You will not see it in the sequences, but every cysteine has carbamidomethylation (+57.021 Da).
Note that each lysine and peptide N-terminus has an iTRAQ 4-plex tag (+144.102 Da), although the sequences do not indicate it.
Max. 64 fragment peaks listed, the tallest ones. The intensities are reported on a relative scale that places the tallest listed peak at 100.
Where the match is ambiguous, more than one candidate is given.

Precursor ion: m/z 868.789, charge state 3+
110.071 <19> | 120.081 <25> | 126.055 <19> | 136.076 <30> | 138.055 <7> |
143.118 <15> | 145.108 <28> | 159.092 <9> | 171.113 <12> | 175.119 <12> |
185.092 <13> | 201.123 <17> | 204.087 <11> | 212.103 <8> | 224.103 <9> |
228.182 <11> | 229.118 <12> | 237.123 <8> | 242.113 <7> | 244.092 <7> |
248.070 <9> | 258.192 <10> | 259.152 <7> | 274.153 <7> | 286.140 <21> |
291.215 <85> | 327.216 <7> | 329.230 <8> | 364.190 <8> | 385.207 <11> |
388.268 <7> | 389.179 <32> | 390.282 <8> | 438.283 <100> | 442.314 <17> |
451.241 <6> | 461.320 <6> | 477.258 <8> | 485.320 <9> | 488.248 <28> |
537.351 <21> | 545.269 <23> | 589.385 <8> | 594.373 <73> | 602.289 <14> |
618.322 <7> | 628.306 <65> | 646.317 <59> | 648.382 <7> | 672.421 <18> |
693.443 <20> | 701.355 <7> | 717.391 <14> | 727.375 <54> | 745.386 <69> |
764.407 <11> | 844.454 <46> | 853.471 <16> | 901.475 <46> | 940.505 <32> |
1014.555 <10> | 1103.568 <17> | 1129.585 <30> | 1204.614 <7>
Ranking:
1. EDVGTVVGIDLGTTYSCVGVFK, firm, 99%
Molecular formula: C110[13C]6H186N26[15N]2O37S
Calculated mass: 2603.3396 Da
Backbone bonds with an ion: 19 of 21
Organism: Mus musculus
Observed mass: 2603.345 Da
Peak annotations:
110.071 <19> "none" | 120.081 <25> "imm. F" | 126.055 <19> "none" | 136.076 <30> "imm. Y" | 138.055 <7> "none" |
143.118 <15> "internal GI-CO" | 145.108 <28> "tag ion" | 159.092 <9> "none" | 171.113 <12> "internal GI" | 175.119 <12> "none" |
185.092 <13> "none" | 201.123 <17> "internal TV" | 204.087 <11> "none" | 212.103 <8> "none" | 224.103 <9> "none" |
228.182 <11> "none" | 229.118 <12> "internal ID" | 237.123 <8> "none" | 242.113 <7> "none" | 244.092 <7> "none" |
248.070 <9> "internal SC" | 258.192 <10> "none" | 259.152 <7> "none" | 274.153 <7> "b1" | 286.140 <21> "internal GID" |
291.215 <85> "y1" | 327.216 <7> "none" | 329.230 <8> "none" | 364.190 <8> "none" | 385.207 <11> "internal VGID" |
388.268 <7> "none" | 389.179 <32> "b2" | 390.282 <8> "none" | 438.283 <100> "y2" | 442.314 <17> "none" |
451.241 <6> "none" | 461.320 <6> "none" | 477.258 <8> "none" | 485.320 <9> "none" | 488.248 <28> "b3" |
537.351 <21> "y3" | 545.269 <23> "b4" | 589.385 <8> "none" | 594.373 <73> "y4" | 602.289 <14> "none" |
618.322 <7> "a5" | 628.306 <65> "b5-H2O" | 646.317 <59> "b5" | 648.382 <7> "none" | 672.421 <18> "none" |
693.443 <20> "y5" | 701.355 <7> "none" | 717.391 <14> "a6" | 727.375 <54> "b6-H2O" | 745.386 <69> "b6" |
764.407 <11> "none" | 844.454 <46> "b7" | 853.471 <16> "y6" | 901.475 <46> "b8" | 940.505 <32> "y7" |
1014.555 <10> "b9" | 1103.568 <17> "y8" | 1129.585 <30> "b10" | 1204.614 <7> "y9"

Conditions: The material is from Mus musculus. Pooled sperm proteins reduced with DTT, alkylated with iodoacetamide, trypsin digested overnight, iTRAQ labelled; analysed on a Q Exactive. The sample: material: sperm; itraq mix: Cmtm4 knockout and wild type. Protein digestion was performed with trypsin. The instrument used was Q Exactive.